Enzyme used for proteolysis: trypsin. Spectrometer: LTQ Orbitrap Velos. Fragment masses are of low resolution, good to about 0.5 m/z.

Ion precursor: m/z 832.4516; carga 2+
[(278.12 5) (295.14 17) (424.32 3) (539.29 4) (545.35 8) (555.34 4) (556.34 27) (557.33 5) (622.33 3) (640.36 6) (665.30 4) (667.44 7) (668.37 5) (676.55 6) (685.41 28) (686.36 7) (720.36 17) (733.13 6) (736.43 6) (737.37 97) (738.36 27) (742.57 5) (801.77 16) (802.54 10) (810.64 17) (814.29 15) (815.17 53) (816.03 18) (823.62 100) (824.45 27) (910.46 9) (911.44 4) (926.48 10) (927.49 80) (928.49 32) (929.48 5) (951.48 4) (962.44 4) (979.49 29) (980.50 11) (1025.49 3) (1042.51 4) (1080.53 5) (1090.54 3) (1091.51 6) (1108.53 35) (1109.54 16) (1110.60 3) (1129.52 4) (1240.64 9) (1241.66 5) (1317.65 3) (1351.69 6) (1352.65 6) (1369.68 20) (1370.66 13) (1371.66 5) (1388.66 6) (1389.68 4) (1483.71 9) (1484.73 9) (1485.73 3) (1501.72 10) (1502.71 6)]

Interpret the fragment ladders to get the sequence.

Precursor m/z 832.4516 at 2+ works out to 1662.889 Da neutral mass.

y ladder, starting at 19.018 for water plus a proton, read from the C-terminus:
y2 295.14: +276.12 = a gap consistent with E + F, or E + M(+15.99), or L/I + Y
y3 424.32: +129.18 = E
y ion 556.34: +132.02 = an unresolved gap
y ion 685.41: +129.07 = E
y ion 814.29: +128.88 = E
y ion 927.49: +113.20 = L/I
y ion 1042.51: +115.02 = D
y ion 1129.52: +87.01 = S
y ion 1317.65: +188.13 = a gap consistent with G + M, or S + T
y ion 1388.66: +71.01 = A
y ion 1501.72: +113.06 = L/I
Last y ion to whole peptide (MH+): 162.18 = an unresolved gap

b ions: N-terminus first, starting mass one proton (1.007):
b ion 622.33: +621.32 = an unresolved gap
b ion 737.37: +115.04 = D
b ion 979.49: +242.12 = a gap consistent with E + L/I, or K/Q + N
b ion 1108.53: +129.04 = E
b ion 1240.64: +132.11 = an unresolved gap
b ion 1369.68: +129.04 = E
b ion 1483.71: +114.03 = N
Delta mass, final b ion to full peptide (MH+ minus water): 162.18 = an unresolved gap

Sequence with mass gaps: {162.18}LA{188.13}SDLEE{132.11}EN{162.18}. Read L as L or I.

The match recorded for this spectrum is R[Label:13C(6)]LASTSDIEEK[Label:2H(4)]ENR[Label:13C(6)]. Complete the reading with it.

162.18 = R[Label:13C(6)] (calculated 162.121)
188.13 = ST (calculated 188.080)
132.11 = K[Label:2H(4)] (calculated 132.120)
162.18 = R[Label:13C(6)] (calculated 162.121)
Calculated mass 1662.888 Da; observed 1662.889 Da.

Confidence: 99%
Peak assignments: precursor-H2O++ 823.62 | b7 737.37 | y7 927.49 | b10 1108.53 | y7 iso1 928.49 | b9 979.49 | y5 685.41 | y4 556.34 | b7 iso1 738.36 | b12 1369.68 | b7-NH3 720.36 | y2 295.14 | b10 iso1 1109.54 | y6 814.29 | b9 iso1 980.50 | y13 1501.72 | y13-NH3 1484.73 | b13 1483.71 | b11 1240.64 | y7-NH3 910.46 | y5 iso1 686.36 | y5-H2O 667.44 | b12-NH3 1352.65 | y12 1388.66 | b12-H2O 1351.69 | y13 iso1 1502.71 | b10-NH3 1091.51 | y4 iso1 557.33 | a10 1080.53 | y2-NH3 278.12 | b11 iso1 1241.66 | a9 951.48 | y12 iso1 1389.68 | y8 1042.51 | y9 1129.52 | y7-NH3 iso1 911.44 | y4-NH3 539.29 | b9-NH3 962.44 | y13-NH3 iso1 1485.73 | y11 1317.65 | y3 424.32 | b10-H2O 1090.54 | y8-NH3 1025.49 | b6 622.33